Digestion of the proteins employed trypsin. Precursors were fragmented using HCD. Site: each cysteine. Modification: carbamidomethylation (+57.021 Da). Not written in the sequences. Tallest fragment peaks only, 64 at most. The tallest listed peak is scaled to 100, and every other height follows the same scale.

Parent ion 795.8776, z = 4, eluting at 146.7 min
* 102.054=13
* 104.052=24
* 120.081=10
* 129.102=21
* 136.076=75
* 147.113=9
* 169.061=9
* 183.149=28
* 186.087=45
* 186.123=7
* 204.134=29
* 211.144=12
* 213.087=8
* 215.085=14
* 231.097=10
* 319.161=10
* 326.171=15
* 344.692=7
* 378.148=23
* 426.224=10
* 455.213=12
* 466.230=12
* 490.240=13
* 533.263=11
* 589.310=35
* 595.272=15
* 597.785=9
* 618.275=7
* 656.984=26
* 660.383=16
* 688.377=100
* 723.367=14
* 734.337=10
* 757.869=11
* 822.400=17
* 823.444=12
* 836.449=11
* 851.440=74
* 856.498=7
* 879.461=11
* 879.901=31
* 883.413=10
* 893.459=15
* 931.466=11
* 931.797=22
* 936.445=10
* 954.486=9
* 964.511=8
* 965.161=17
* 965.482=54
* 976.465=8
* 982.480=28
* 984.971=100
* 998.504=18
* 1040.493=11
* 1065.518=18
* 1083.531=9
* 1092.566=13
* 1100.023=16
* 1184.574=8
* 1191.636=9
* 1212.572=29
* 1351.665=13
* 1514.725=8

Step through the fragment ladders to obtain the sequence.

The precursor appears at m/z 795.8776 with charge 4+; its neutral mass is 3179.481 Da.

With water plus a proton (19.018) as the starting point, the y ladder from the C-terminus reads:
y1 147.113: +128.095 = K
y2 204.134: +57.021 = G
y3 319.161: +115.027 = D
y4 466.230: +147.069 = F
y5 595.272: +129.042 = E
y6 723.367: +128.095 = K
y7 836.449: +113.082 = L/I
y8 964.511: +128.062 = Q
y9 1092.566: +128.055 = Q
y10 1191.636: +99.070 = V
y11 1351.665: +160.029 = C(+57.02)
y12 1514.725: +163.060 = Y
Subtract the last y ion from the whole peptide (MH+): 1665.76 = a gap (residues unknown)

b ladder as read from the N-terminus, with a proton (1.007) as the base:
b? 490.240: +489.233 = a gap (residues unknown)
b? 589.310: +99.070 = V
b? 688.377: +99.067 = V
b? 851.440: +163.063 = Y
b? 982.480: +131.040 = M
b? 1083.531: +101.051 = T
b? 1212.572: +129.041 = E

The complement of y 1514.725 lies 454.20 from b 1212.572: a gap (residues unknown)

Combined: <489.233>VVYMTE<454.20>YCVQQLKEFDGK. These steps give only the mass of each gap. Read L as L or I.

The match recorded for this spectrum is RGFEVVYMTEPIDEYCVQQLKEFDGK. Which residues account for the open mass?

489.233 = RGFE (calculated 489.234)
454.20 = PIDE (calculated 454.206)
Peptide mass: 3179.494 Da (calculated).

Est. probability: 99%
Fragment ions:
imm. E 102.054
imm. M 104.052
imm. F 120.081
y1-H2O 129.102
imm. Y 136.076
y1 147.113
int(PI-CO) 183.149
y2-H2O 186.123
y2 204.134
int(PI) 211.144
int(TE-H2O) 213.087
int(TE) 231.097
y3 319.161
int(PID) 326.171
b6 2+ 344.692
b7 2+ 426.224
int(EPID) 455.213
y4 466.230
b4 490.240
b9-H2O 2+ 533.263
b5 589.310
y5 595.272
b10-H2O 2+ 597.785
int(PIDEY) 618.275
y16 3+ 656.984
a6 660.383
b6 688.377
y6 723.367
y12 2+ 757.869
a7 823.444
y7 836.449
b7 851.440
y14 2+ 879.901
y15 2+ 936.445
a8 954.486
y8 964.511
y16-NH3 2+ 976.465
b8 982.480
y16 2+ 984.971
y17-H2O 2+ 1040.493
b9-H2O 1065.518
b9 1083.531
y9 1092.566
y18 2+ 1100.023
a10 1184.574
y10 1191.636
b10 1212.572
y11 1351.665
y12 1514.725